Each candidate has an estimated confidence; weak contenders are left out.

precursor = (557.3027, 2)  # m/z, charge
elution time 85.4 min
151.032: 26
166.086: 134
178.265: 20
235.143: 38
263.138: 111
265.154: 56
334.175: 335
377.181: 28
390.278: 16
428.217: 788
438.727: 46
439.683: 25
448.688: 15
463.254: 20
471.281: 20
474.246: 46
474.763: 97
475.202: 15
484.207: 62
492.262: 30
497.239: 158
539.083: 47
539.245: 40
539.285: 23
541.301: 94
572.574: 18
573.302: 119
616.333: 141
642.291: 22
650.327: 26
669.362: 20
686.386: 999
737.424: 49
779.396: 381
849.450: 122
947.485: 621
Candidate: VYNPVIYVF
Confidence in the match: secure
Chemical formula: C57H80N10O13; Bonds covered: 6 of 8; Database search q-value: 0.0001; Protein: Opsin-3 (OPN3, Q9H1Y3); Measured neutral mass: 1112.591 Da
Fragment ions: {"y1": 166.086, "a2": 235.143, "b2": 263.138, "y2": 265.154, "b3": 377.181, "y3": 428.217, "y4": 541.301, "b5": 573.302, "b6-17": 669.362, "b6": 686.386, "y6": 737.424, "b7": 849.450}

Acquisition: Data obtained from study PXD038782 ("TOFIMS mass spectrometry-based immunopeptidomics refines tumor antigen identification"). organism=Homo sapiens. Sample details: extract: HLA ligand immunoaffinity purification; method: Orbitrap Fusion Lumos DDA. Sample preparation did not include digestion with a protease. Fragmentation by CID.